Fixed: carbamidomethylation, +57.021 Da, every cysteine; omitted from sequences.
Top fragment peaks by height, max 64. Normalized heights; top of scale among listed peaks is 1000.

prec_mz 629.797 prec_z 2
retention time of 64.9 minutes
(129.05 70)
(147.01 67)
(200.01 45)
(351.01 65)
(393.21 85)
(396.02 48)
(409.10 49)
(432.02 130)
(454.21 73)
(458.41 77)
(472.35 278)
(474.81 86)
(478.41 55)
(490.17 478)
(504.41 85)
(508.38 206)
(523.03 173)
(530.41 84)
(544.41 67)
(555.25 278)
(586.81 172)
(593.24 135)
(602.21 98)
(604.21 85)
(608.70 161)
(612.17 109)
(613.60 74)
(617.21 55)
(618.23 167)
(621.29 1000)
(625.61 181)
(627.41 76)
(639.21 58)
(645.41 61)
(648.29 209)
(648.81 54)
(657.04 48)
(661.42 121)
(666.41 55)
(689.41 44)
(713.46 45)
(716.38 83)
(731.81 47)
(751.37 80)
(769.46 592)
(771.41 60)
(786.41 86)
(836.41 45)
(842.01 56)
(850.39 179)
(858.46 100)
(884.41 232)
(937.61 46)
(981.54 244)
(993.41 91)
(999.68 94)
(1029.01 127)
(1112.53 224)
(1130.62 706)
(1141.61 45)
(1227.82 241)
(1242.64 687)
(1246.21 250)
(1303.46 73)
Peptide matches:
* KMDDNFVMMK: 99%
Formula: C53H87N13O16S3 | Monoisotopic mass: 1257.5556 Da | Backbone bonds with an ion: 9 of 9 | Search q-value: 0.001 | Species: Desulfonema magnum | Precursor neutral mass: 1257.579 Da
Fragment assignments: y1 147.01, y3 409.10, y4 508.38, y6 769.46, y7 884.41, y8 999.68, y9 1130.62, b4 490.17, b5 604.21, b6 751.37, b7 850.39, b8 981.54, b9 1112.53, y1-H2O 129.05, b4-H2O 472.35

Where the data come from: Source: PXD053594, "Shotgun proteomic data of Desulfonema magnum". Organism(s): Desulfonema magnum str. Montpellier. The sample: material: cells; medium: fumarate; extract: whole-cell lysate, in-solution tryptic digest (shotgun). Protein cleavage by trypsin. Which instrument? Bruker Daltonics amaZon series. Fragment tolerance: 0.5 m/z.